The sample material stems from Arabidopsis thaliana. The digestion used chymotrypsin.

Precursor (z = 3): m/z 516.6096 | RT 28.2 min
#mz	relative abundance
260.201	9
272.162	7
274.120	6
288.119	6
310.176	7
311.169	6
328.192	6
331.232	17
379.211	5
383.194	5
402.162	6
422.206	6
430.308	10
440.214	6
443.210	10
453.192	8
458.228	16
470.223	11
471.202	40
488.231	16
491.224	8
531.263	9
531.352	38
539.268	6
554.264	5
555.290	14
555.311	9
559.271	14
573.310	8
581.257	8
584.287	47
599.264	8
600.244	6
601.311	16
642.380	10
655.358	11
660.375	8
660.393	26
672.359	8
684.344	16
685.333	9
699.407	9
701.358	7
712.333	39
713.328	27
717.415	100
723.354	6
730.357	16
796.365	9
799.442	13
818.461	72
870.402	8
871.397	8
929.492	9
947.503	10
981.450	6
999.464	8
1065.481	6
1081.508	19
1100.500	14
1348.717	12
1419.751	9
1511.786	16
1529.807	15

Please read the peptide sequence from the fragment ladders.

A neutral mass of 1546.807 Da follows from the precursor at m/z 516.6096 with charge 3+.

y series, reading in from the C-terminus, initial value water plus a proton (19.018):
y2 260.201: +241.183 = a mass that would fit K + L/I
y3 331.232: +71.031 = A
y4 430.308: +99.076 = V
y5 531.352: +101.044 = T
y6 660.393: +129.041 = E
y7 717.415: +57.022 = G
y8 818.461: +101.046 = T
y9 947.503: +129.042 = E
y(n) 1348.717: +401.214 = residues not identified by this step
y(n) 1419.751: +71.034 = A
Beyond the last y ion, up to the whole peptide (MH+): 128.06 = Q

b-ion ladder, read starting at the N-terminus, from a single proton (1.007):
b(n) 328.192: +327.185 = residues not identified by this step
b(n) 488.231: +160.039 = C(+57.02)
b(n) 601.311: +113.080 = L/I
b(n) 730.357: +129.046 = E

b 328.192 plus y 1348.717 differs from the neutral mass plus two protons by 128.09 = K

Putting the steps together: QAKC[Carbamidomethyl]LETGETVA<241.183>. This is not a full sequence. Any L could be I.

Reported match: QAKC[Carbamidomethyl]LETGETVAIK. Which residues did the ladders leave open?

IK accounts for the 241.183 gap (calc. 241.179).
Peptide mass: 1546.802 Da (calculated).

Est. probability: 99%
Fragment ions:
| m/z | ion |
|---|---|
| 260.201 | y2 |
| 272.162 | int(TVA) |
| 274.120 | int(C[Carbamidomethyl]L) |
| 288.119 | int(ETG) |
| 311.169 | b3-NH3 |
| 328.192 | b3 |
| 331.232 | y3 |
| 430.308 | y4 |
| 470.223 | b4-H2O |
| 471.202 | b4-NH3 |
| 488.231 | b4 |
| 531.263 | int(KC[Carbamidomethyl]LE) |
| 531.352 | y5 |
| 584.287 | b5-NH3 |
| 601.311 | b5 |
| 642.380 | y6-H2O |
| 660.393 | y6 |
| 699.407 | y7-H2O |
| 701.358 | b13^2+ |
| 713.328 | b6-NH3 |
| 717.415 | y7 |
| 730.357 | b6 |
| 818.461 | y8 |
| 870.402 | b8-H2O |
| 871.397 | b8-NH3 |
| 929.492 | y9-H2O |
| 947.503 | y9 |
| 999.464 | b9-H2O |
| 1100.500 | b10-H2O |
| 1348.717 | y12 |
| 1419.751 | y13 |